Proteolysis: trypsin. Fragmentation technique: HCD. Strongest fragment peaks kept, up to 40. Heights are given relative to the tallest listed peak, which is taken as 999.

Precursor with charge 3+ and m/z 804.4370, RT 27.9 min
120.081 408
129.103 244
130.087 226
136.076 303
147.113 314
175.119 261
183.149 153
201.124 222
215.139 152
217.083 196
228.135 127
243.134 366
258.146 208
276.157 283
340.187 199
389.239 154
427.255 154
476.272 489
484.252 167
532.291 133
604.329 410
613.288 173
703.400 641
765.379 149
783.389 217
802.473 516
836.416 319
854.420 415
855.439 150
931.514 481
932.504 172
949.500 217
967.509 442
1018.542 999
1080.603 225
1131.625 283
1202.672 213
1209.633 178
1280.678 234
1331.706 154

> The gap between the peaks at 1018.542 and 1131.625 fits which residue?
Gap 113.083: leucine or isoleucine (L/I), residue mass 113.084.

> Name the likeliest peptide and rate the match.
EGSPLEGLALLEALSEVVQSIEK
Confidence: confident, 99%
Alternatives: -

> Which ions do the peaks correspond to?
147.113 -> y1+ +K, 276.157 -> y2+ +E, 389.239 -> y3+ +I, 476.272 -> y4+ +S, 604.329 -> y5+ +Q, 703.400 -> y6+ +V, 802.473 -> y7+ +V, 931.514 -> y8+ +E, 1018.542 -> y9+ +S, 1131.625 -> y10+ +L, 1202.672 -> y11+ +A, 1331.706 -> y12+ +E, 613.288 -> b6+, 783.389 -> b8+ +GL, 854.420 -> b9+ +A, 967.509 -> b10+ +L, 1080.603 -> b11+ +L, 1209.633 -> b12+ +E, 1280.678 -> b13+ +A, 129.103 -> y1-H2O+, 130.087 -> y1-NH3+, 258.146 -> y2-H2O+, 765.379 -> b8-H2O+, 836.416 -> b9-H2O+, 949.500 -> b10-H2O+, 201.124 -> internal LS, 215.139 -> internal LE-CO, 217.083 -> internal SE, 228.135 -> internal VQ, 243.134 -> internal LE, 340.187 -> internal PLE, 427.255 -> internal ALLE

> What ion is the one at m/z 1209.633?
That peak, m/z 1209.633, is b12+: the first 12 residues (EGSPLEGLALLE), charge 1+.